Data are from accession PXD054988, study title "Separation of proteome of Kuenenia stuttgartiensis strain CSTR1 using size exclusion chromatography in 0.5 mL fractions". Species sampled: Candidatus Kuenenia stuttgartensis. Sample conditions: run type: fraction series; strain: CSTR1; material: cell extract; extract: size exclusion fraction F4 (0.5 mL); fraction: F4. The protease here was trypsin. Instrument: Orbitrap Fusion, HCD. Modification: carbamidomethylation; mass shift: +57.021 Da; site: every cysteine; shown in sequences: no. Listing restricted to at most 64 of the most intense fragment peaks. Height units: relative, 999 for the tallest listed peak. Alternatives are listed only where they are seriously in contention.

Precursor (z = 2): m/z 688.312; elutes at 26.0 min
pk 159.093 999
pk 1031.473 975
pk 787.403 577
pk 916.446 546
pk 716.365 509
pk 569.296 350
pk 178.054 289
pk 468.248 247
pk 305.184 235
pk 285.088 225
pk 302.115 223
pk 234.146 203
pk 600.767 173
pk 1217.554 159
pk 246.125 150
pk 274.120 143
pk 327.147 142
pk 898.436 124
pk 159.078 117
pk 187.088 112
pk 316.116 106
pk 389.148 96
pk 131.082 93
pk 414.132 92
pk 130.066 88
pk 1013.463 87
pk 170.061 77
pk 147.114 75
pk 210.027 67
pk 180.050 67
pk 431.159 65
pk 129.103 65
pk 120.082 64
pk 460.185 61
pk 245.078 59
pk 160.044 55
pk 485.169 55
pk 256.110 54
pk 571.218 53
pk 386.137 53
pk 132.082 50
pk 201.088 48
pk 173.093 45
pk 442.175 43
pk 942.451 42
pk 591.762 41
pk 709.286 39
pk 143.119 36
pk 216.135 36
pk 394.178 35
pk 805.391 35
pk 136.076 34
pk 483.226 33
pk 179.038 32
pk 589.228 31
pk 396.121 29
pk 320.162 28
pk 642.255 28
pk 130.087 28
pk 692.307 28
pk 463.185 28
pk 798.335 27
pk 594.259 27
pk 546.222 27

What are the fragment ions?
120.082 [F immonium] | 129.103 [y1-H2O] | 130.087 [y1-NH3] | 131.082 [a2] | 136.076 [Y immonium] | 147.114 [y1] | 159.078 [b2] | 159.093 [W immonium] | 173.093 [internal-EA-CO] | 201.088 [internal-EA] | 216.135 [y2-H2O] | 234.146 [y2] | 245.078 [internal-DE] | 246.125 [internal-SW-CO] | 256.110 [internal-SW-H2O] | 274.120 [internal-SW] | 302.115 [internal-WD] | 305.184 [y3] | 316.116 [internal-DEA] | 320.162 [internal-AFT] | 327.147 [b3-H2O] | 389.148 [internal-SWD] | 431.159 [internal-WDE] | 442.175 [b4-H2O] | 460.185 [b4] | 463.185 [internal-DEAF] | 468.248 [y4] | 483.226 [internal-AFTY] | 569.296 [y5] | 571.218 [b5-H2O] | 589.228 [b5] | 600.767 [y10-NH3++] | 642.255 [b6-H2O] | 716.365 [y6] | 787.403 [y7] | 898.436 [y8-H2O] | 916.446 [y8] | 1013.463 [y9-H2O] | 1031.473 [y9] | 1217.554 [y10]

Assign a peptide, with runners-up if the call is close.
- ASWDEAFTYASK [very high]

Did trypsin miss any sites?
Zero.

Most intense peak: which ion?
Peak at m/z 159.093, assigned W immonium: the immonium ion of tryptophan.

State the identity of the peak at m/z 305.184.
m/z 305.184 = y3; the last 3 residues (ASK), charge 1+.